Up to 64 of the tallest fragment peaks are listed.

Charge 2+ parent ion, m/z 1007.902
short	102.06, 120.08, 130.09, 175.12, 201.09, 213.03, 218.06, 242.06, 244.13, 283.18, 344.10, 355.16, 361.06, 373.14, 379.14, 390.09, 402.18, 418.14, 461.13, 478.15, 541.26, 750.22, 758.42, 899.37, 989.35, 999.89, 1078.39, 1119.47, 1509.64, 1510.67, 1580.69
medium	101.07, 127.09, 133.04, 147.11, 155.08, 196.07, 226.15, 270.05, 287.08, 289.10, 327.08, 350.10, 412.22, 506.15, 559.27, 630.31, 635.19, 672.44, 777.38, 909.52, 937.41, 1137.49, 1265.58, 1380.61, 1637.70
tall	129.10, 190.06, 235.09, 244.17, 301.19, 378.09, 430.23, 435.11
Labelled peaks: 147.11 y1 +K, 244.17 y2 +P, 301.19 y3 +G, 430.23 y4 +E, 559.27 y5 +E, 630.31 y6 +A, 777.38 y7 +F, 937.41 y8 +C[+57.0215], 1137.49 y10 +EA, 1265.58 y11 +K, 1380.61 y12 +D, 1509.64 y13 +E, 1580.69 y14 +A, 1637.70 y15 +G, 899.37 y16 2+ +C[+57.0215], 218.06 b1 +[+57.0215]-C[+57.0215], 378.09 b2 +C[+57.0215], 435.11 b3 +G, 506.15 b4 +A, 635.19 b5 +E, 750.22 b6 +D, 1078.39 b9 +KEA, 129.10 y1-H2O, 130.09 y1-NH3, 226.15 y2-H2O, 283.18 y3-H2O, 412.22 y4-H2O, 541.26 y5-H2O, 1119.47 y10-H2O, 989.35 b8-H2O, 190.06 a1, 350.10 a2, 478.15 a4, 127.09 int(GP-CO), 155.08 int(GP), 201.09 int(AE), 244.13 int(DK), 289.10 int(C[+57.0215]GA), 373.14 int(GAED), 379.14 int(AC[+57.0215]F), 418.14 int(C[+57.0215]GAE), 102.06 E immonium, 120.08 F immonium, 133.04 C(cam) immonium
Peptide: [+57.0215]-C[+57.0215]C[+57.0215]GAEDKEAC[+57.0215]FAEEGPK
Conf.: 0.90
Alternatives: none in contention
Modifications: carbamidomethylation on the N-terminus, carbamidomethylation on C1, carbamidomethylation on C2 and carbamidomethylation on C10 | Chemical formula: C80H123N23O32S3 | Theoretical neutral mass: 2013.7867 Da | Explained intensity: 73% | Protein match: Albumin (ALB, A0A3Q2I2E9) | Protein positions: 618-634 | Taxon: Equus caballus | Measured neutral mass: 2013.789 Da | Residues the ladder does not order: E8-A9

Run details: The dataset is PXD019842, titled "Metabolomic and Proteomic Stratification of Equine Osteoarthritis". Material from Equus caballus was analysed. Experimental condition: material: synovial fluid; extract: native (no depletion). The protease used was trypsin. The instrument was Q Exactive.